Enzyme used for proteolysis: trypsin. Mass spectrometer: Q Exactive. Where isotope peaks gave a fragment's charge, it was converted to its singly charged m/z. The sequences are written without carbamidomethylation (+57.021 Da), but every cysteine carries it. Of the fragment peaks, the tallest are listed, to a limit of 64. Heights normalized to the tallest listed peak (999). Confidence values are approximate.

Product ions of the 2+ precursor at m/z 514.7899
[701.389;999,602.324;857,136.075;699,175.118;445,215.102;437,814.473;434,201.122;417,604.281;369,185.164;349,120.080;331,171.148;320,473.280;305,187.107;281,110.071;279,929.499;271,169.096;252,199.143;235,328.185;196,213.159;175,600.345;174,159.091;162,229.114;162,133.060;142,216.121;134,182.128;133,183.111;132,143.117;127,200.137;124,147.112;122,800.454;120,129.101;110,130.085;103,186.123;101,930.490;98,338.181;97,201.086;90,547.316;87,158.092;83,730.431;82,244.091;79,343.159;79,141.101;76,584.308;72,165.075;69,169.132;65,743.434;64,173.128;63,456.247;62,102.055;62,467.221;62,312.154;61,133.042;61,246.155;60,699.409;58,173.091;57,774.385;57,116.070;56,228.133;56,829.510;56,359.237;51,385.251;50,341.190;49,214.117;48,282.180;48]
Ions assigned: imm E (102.055) | y1-NH3+ (158.092) | y1+ (175.118) | a2+ (187.107) | b2+ (215.102) | y2+ (246.155) | b3+ (328.185) | internal VEN (343.159) | y3+ (359.237) | y8-H2O++ (456.247) | y4+ (473.280) | y5-H2O+ (584.308) | y5+ (602.324) | y6+ (701.389) | y7+ (814.473) | y8+ (929.499)
Shortlist:
#1 VDIVENIAR	0.99
Modified residues: none
Chemical formula: C44H77N13O15
Explained intensity: 41%
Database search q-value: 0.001